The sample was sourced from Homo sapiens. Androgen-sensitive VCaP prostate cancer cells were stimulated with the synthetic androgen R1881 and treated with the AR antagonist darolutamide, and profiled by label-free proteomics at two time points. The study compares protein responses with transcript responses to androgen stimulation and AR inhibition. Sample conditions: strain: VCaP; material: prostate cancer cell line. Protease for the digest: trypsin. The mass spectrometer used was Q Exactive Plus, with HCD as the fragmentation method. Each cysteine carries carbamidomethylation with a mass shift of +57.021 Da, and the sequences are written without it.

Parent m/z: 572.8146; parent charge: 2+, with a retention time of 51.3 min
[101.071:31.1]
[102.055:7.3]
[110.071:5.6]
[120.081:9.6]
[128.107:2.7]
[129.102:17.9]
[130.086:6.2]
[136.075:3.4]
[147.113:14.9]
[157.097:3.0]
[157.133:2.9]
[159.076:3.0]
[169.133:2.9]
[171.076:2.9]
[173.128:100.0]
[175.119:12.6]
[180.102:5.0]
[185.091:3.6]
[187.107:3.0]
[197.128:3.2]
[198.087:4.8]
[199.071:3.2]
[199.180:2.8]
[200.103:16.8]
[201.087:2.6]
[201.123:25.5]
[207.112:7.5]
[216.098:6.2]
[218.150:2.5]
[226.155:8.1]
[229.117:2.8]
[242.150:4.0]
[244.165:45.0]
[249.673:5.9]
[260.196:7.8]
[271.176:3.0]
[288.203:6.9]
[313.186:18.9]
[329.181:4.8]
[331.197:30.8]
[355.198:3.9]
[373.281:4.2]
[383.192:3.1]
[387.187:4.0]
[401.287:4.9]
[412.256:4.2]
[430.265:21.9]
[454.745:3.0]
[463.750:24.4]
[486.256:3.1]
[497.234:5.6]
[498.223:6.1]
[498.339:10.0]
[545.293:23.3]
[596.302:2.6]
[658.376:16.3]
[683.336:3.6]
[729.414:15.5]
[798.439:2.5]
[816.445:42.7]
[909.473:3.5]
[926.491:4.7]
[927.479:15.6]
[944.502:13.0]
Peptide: SLQSALDVSPK [almost certain, 99%]
Modifications: none | Formula: C49H85N13O18 | Error: +1.0 ppm | Matched intensity: 75% | Backbone bonds with an ion: 9 of 10 | Protein match: Serine/threonine-protein kinase VRK3 (VRK3, Q8IV63) | Residues: 265-275 | Organism: Homo sapiens | Observed mass: 1143.615 Da | Order not shown by the fragments: S1-L2
Matched peaks:
101.071: immonium Q
129.102: y1-H2O
130.086: y1-NH3
147.113: y1
157.097: internal-SP-CO
159.076: internal-SA
173.128: a2
185.091: internal-SP
187.107: internal-VS
198.087: internal-QS-H2O
201.123: b2
216.098: internal-QS
226.155: y2-H2O
229.117: internal-LD
242.150: internal-LQ
244.165: y2
313.186: y3-H2O
329.181: b3
331.197: y3
387.187: internal-SALD
412.256: y4-H2O
430.265: y4
463.750: y9-H2O++
545.293: y5
658.376: y6
729.414: y7
798.439: y8-H2O
816.445: y8
926.491: y9-H2O
927.479: y9-NH3
944.502: y9